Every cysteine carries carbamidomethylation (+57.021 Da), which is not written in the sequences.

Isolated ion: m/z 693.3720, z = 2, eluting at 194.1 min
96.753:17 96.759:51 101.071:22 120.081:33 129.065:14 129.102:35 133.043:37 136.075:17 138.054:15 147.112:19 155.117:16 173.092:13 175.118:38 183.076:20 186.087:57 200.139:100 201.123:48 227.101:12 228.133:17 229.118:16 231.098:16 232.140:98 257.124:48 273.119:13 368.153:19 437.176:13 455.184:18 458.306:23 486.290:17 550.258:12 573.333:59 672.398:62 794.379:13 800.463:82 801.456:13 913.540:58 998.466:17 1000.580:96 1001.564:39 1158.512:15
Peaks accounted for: QV-CO internal = 200.14, y2 = 232.14, y9 = 1000.58, y7 = 800.46, y6 = 672.40, y5 = 573.33, y8 = 913.54, GQ internal = 186.09, AGQ internal = 257.12, SL internal = 201.12, y1 = 175.12, y4 = 458.31, Q immonium = 101.07, b2-H2O = 183.08, b4-H2O = 368.15, b5-H2O = 455.18, QV internal = 228.13, DL internal = 229.12, AG internal = 129.07, a2 = 173.09, GQS internal = 273.12
Best hit: EAGQSLQVDLIGR (confidence 99%)
Modifications: none
Theoretical neutral mass: 1384.7310 Da
Precursor mass error: -1.2 ppm
Cleavages seen: 8 of 12
Protein: Dimethylglycine dehydrogenase (TRIADDRAFT_54121, B3RR61)
Observed mass: 1384.729 Da

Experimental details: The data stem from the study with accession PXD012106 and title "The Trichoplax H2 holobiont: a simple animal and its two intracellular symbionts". The sample material stems from Trichoplax sp. H2. The sample: material: whole animals. Digestion protease: trypsin. The peptide ions were fragmented by HCD; the mass spectrometer was Q Exactive.